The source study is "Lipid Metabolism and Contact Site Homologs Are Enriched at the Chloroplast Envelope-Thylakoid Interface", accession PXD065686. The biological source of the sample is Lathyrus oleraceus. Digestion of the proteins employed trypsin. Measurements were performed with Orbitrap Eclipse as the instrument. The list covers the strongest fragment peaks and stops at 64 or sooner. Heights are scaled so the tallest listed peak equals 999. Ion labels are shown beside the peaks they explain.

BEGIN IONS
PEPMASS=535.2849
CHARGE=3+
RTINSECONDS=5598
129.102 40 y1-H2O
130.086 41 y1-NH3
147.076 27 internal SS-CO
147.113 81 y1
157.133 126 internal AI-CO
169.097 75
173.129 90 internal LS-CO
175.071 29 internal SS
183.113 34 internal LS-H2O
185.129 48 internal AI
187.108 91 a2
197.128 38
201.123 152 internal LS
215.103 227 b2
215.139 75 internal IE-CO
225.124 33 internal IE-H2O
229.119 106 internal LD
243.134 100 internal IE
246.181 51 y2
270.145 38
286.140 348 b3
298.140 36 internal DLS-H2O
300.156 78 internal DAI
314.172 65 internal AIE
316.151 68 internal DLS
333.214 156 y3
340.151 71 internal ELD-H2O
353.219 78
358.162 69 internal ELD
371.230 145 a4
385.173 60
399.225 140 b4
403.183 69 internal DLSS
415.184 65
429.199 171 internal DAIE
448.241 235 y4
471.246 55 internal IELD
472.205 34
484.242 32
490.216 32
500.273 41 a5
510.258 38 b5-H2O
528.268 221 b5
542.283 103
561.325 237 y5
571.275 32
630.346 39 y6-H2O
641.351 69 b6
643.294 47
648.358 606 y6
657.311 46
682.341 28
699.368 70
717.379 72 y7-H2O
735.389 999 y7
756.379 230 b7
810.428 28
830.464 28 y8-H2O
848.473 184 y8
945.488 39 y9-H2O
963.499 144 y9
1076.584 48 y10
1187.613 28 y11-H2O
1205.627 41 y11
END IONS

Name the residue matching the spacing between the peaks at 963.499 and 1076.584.
The observed gap, 113.085, agrees with the residue mass of leucine or isoleucine (L/I), 113.084.

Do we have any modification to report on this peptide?
None.

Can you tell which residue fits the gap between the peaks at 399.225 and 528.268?
The match is glutamate (E): gap 129.043, residue mass 129.043.

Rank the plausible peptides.
VDAIELDLSSLDSVK
Match confidence: 99%
Competing matches: -

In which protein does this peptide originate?
Short-chain dehydrogenase TIC 32, chloroplastic (TIC32, Q6RVV4, Pisum sativum), residues 83 to 97; it is shared, with other genes numbering 1.

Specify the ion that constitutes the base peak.
m/z: 735.389 | Ion: y7 | Description: the last 7 residues (SSLDSVK), charge 1+

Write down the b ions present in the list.
b2, b3, b4, b5, b6 and b7.